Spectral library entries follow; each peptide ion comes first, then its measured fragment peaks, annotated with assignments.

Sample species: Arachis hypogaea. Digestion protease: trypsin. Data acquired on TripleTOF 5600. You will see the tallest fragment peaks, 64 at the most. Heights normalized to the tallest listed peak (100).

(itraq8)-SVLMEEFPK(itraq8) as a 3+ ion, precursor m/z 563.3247
102.052|10
103.051|9
110.069|13
129.099|9
136.072|12
141.090|9
143.097|25
145.105|15
147.106|24
201.120|17
201.179|99
203.182|23
205.187|9
215.118|10
219.191|60
221.186|9
221.197|9
305.203|20
305.209|43 [tag ion]
332.126|12
350.133|13
374.233|21
374.249|10
392.242|30 [b1]
405.275|8
433.267|100
433.291|13
451.312|83 [y1]
451.328|59
463.316|13 [a2]
473.300|10 [b2-18]
490.291|12
490.312|9
491.284|11
491.311|37 [b2]
506.327|11
516.304|8
516.308|64
534.312|44
534.328|39
548.352|13
548.368|15 [y2]
548.377|53
548.392|11
576.393|10 [a3]
580.366|57
603.379|9
604.381|30
604.401|41 [b3]
619.418|12
629.377|8
629.397|12
647.401|41
647.424|18
693.449|14
735.434|9 [b4]
735.458|12
864.488|15 [b5]
865.477|11
895.504|12
993.527|10 [b6]
996.500|18
996.535|34
996.559|28
Est. probability: 0.99

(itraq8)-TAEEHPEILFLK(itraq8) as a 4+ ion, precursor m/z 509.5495
103.054|8
110.069|62 [immonium H]
130.086|9
136.071|13
138.035|17
141.093|10
143.098|21
145.096|14
145.111|9
147.108|11
159.089|8
159.103|9
160.087|8
163.108|11
175.117|8
188.150|8
199.104|23
201.182|60
203.185|25
205.191|15
215.122|8
219.190|45
221.193|18
223.200|10
227.102|42
305.205|16
305.206|22
305.220|11
321.215|12
323.222|13
340.185|17 [PEI internal]
376.251|12
388.261|9
406.259|10 [b1]
418.300|16
422.729|11
433.250|8
451.316|100 [y1]
453.285|9
477.299|11 [b2]
491.274|11
548.366|8
564.399|23 [y2]
606.310|51 [b8^2+]
606.339|19 [b3]
606.822|9
707.385|8 [a4]
711.470|8 [y3]
717.369|9 [b4-18]
735.357|41
735.383|49 [b4]
735.406|29
844.444|19 [a5]
872.420|22
872.442|39 [b5]
872.450|31
872.472|18
969.493|9 [b6]
1070.546|30 [a7]
1098.541|89 [b7]
1183.625|22
1212.601|10
1324.668|10
1324.704|11 [b9]
Est. probability: 0.99

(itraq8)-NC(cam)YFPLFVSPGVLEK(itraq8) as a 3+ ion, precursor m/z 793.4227
110.072|31
136.070|63
141.092|26
143.096|34
145.098|42
155.075|45
159.091|29
163.094|29
183.147|34
189.087|31
201.180|100
211.137|30
219.189|85
221.191|39
254.144|45
259.091|27
305.215|29 [tag ion]
323.218|29
358.207|22
376.237|18
379.155|18
381.165|34
384.175|21
399.165|21
418.290|34
419.252|31 [b1]
451.304|42
451.323|42 [y1]
473.805|22 [y6^2+]
529.328|19
551.290|21 [a2]
562.347|29 [y2-18]
579.264|26
579.295|42 [b2]
580.376|37 [y2]
588.292|23
599.370|16
619.406|31
647.309|27
651.359|22
693.452|23 [y3]
694.435|21
695.378|17
715.340|16
729.414|19
742.334|39
742.360|29 [b3]
805.443|17
849.526|21 [y5]
861.419|39
889.403|39 [b4]
889.435|63
889.457|58
891.407|24
946.581|21 [y6]
946.613|34
1034.610|20
1070.571|21
1099.562|21 [b6]
1100.540|26
1100.621|18
1105.585|17
1246.635|59 [b7]
1279.784|16 [y9]
Est. probability: 0.99